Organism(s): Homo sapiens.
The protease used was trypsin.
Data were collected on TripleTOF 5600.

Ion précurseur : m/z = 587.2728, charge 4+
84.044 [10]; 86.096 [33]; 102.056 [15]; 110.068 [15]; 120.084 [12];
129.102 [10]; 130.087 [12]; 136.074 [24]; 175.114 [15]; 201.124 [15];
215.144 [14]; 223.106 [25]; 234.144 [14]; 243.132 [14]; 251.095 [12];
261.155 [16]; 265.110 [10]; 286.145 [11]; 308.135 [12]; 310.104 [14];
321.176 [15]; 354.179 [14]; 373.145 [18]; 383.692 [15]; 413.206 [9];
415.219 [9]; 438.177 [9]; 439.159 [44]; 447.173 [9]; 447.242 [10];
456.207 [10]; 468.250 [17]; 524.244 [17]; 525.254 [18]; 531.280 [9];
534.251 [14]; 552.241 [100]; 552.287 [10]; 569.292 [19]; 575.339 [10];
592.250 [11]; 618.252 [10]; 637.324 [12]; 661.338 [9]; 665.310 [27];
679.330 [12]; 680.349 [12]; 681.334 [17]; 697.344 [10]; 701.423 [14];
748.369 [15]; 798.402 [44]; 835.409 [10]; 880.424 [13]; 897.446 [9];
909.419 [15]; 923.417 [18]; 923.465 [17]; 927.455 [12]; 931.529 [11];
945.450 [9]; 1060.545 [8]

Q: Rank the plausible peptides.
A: HGDEIITSTTSNYETQTFSSK (99%)

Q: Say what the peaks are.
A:
E-H2O immonium	84.044
L/I immonium	86.096
E immonium	102.056
y1-H2O	129.102
y1-NH3	130.087
Y immonium	136.074
y2	234.144
y3	321.176
b7(2+)	383.692
b4	439.159
y4	468.250
a5	524.244
b5	552.241
y5	569.292
y6-H2O	679.330
y6	697.344
b7-H2O	748.369
y7	798.402
b8-H2O	835.409
y8-H2O	909.419
y8	927.455
y17-H2O(2+)	945.450